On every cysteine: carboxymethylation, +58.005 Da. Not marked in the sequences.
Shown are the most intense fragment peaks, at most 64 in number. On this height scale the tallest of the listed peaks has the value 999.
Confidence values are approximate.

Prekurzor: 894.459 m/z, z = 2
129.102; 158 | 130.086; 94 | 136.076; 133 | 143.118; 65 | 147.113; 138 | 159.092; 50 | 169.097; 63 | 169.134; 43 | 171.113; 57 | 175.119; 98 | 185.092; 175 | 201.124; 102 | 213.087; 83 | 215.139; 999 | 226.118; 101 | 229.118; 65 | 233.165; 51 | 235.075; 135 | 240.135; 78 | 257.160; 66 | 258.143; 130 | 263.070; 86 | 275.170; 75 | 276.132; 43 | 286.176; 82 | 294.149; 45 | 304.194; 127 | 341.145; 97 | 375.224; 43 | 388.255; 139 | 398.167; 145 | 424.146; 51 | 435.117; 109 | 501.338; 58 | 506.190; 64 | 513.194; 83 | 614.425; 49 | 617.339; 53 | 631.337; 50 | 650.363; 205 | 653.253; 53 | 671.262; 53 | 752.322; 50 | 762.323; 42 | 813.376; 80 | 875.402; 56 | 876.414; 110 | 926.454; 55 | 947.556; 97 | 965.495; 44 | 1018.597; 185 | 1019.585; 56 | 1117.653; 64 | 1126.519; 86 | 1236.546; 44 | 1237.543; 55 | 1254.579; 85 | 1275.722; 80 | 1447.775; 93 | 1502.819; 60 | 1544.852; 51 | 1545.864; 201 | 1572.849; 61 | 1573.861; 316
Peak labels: 147.113 is y1; 275.170 is y2; 388.255 is y3; 501.338 is y4; 614.425 is y5; 947.556 is y8; 1018.597 is y9; 1117.653 is y10; 1275.722 is y12; 1447.775 is y14; 213.087 is b2; 341.145 is b3; 398.167 is b4; 513.194 is b5; 671.262 is b7; 129.102 is y1-H2O; 130.086 is y1-NH3; 257.160 is y2-H2O; 258.143 is y2-NH3; 653.253 is b7-H2O; 752.322 is b8-H2O; 185.092 is a2; 276.132 is internal AGF
Best hit: DPQGN(+0.98)GTVAGFELLLQK
Estimated probability: 99%
Mods: deamidation on N5; Matched intensity: 34%; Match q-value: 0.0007

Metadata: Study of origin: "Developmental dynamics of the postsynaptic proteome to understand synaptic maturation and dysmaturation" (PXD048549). Species in the dataset: Callithrix jacchus and Mus musculus. Recorded for this sample: health: normal; time: adult; extract: postsynaptic density fraction. The sample was digested using trypsin. The measurements used Q Exactive HF-X as the mass spectrometer and HCD for fragmentation.